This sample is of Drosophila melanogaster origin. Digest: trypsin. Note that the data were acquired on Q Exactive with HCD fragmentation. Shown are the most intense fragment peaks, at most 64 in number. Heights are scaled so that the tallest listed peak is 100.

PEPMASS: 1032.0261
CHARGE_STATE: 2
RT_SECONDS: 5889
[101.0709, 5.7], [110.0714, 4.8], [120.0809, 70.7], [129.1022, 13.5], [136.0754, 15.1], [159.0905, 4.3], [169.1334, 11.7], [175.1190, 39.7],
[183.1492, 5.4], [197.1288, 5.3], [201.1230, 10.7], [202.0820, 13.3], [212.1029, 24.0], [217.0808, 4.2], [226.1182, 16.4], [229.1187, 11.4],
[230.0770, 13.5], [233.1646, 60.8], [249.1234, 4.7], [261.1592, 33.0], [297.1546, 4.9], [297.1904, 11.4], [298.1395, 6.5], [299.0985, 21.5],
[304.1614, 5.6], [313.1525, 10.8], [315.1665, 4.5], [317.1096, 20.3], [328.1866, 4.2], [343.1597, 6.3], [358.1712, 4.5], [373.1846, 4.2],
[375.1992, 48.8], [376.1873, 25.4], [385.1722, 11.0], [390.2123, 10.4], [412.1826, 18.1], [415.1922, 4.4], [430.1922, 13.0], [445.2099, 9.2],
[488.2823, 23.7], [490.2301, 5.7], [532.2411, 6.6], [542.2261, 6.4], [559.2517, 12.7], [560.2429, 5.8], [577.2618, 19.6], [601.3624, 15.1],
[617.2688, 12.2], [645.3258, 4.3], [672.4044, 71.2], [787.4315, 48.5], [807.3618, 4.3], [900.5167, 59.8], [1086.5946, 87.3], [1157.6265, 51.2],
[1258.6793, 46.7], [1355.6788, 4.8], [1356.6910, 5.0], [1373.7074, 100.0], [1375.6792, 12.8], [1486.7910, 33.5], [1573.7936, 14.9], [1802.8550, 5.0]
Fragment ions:
y1 +R: 175.1190
y2 +E: 304.1614
y3 +A: 375.1992
y4 +I: 488.2823
y5 +L: 601.3624
y6 +A: 672.4044
y7 +D: 787.4315
y8 +L: 900.5167
y9 +W: 1086.5946
y10 +A: 1157.6265
y11 +T: 1258.6793
y12 +D: 1373.7074
y13 +I: 1486.7910
b2 +FL: 261.1592
b3 +D: 376.1873
b4 +N: 490.2301
b5 +S: 577.2618
y12-17: 1356.6910
b5-18: 559.2517
a2: 233.1646
internal-SI: 201.1230
internal-NS: 202.0820
internal-DT: 217.0808
internal-LD: 229.1187
internal-DN: 230.0770
internal-NSI-18: 297.1546
internal-DNS-18: 299.0985
internal-NSI: 315.1665
internal-DNS: 317.1096
internal-LDN: 343.1597
internal-LDNS: 430.1922
imm F: 120.0809
imm W: 159.0905
Ranking:
#1 FLDNSIDTAWLDALIAER 0.99
PTMs: none
Formula: C93H143N23O30
Monoisotopic mass: 2062.0371 Da
Precursor error: +0.3 ppm
Intensity explained: 78%
Bond coverage: 16 of 17
Source protein: Acetyl-CoA carboxylase, isoform A (Acc, A1Z784)
Residues: 740-757
Protein's organism: Drosophila melanogaster
Residues the ladder does not order: F1-L2